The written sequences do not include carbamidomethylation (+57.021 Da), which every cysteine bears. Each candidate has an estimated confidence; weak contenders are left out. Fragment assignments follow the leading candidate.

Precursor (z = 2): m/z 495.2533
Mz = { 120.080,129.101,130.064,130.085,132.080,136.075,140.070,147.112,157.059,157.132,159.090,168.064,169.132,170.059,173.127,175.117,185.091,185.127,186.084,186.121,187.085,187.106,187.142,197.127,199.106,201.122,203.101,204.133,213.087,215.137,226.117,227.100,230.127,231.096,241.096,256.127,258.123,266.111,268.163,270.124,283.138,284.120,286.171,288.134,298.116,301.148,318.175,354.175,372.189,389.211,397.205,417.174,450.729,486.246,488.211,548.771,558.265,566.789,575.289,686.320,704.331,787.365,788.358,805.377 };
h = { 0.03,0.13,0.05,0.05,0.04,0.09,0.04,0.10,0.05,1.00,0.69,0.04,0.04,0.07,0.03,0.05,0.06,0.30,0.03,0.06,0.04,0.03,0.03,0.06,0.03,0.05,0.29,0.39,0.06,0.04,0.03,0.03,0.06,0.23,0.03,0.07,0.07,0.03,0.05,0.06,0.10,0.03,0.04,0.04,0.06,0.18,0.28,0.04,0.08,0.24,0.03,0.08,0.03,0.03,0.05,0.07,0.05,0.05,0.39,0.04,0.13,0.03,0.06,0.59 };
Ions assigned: 147.112 -> y1, 204.133 -> y2, 318.175 -> y3, 389.211 -> y4, 575.289 -> y5, 704.331 -> y6, 805.377 -> y7, 185.127 -> b2, 286.171 -> b3, 129.101 -> y1-H2O, 130.085 -> y1-NH3, 186.121 -> y2-H2O, 187.106 -> y2-NH3, 301.148 -> y3-NH3, 372.189 -> y4-NH3, 558.265 -> y5-NH3, 686.320 -> y6-H2O, 787.365 -> y7-H2O, 788.358 -> y7-NH3, 450.729 -> y8-H2O(2+), 268.163 -> b3-H2O, 397.205 -> b4-H2O, 157.132 -> a2, 486.246 -> p-H2O(2+), 186.084 -> internal-AN, 187.142 -> internal-IT-CO, 197.127 -> internal-IT-H2O, 203.101 -> internal-TE-CO, 213.087 -> internal-TE-H2O, 215.137 -> internal-IT, 230.127 -> internal-WA-CO, 231.096 -> internal-TE, 258.123 -> internal-WA, 417.174 -> internal-TEW, 488.211 -> internal-TEWA, 159.090 -> imm. W
Peptide: AITEWANGK, very strong
PTMs: none
Elemental formula: C44H68N12O14
Calculated mass: 988.4978 Da
Precursor mass error: -5.8 ppm
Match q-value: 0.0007
Taxon: Mytilus galloprovincialis
Observed mass: 988.492 Da
Order not shown by the fragments: A1-I2

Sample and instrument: Taxonomy: Mytilus galloprovincialis. Experimental condition: material: digestive gland. The peptides result from digestion with trypsin. The measurements were made on LTQ Orbitrap Velos.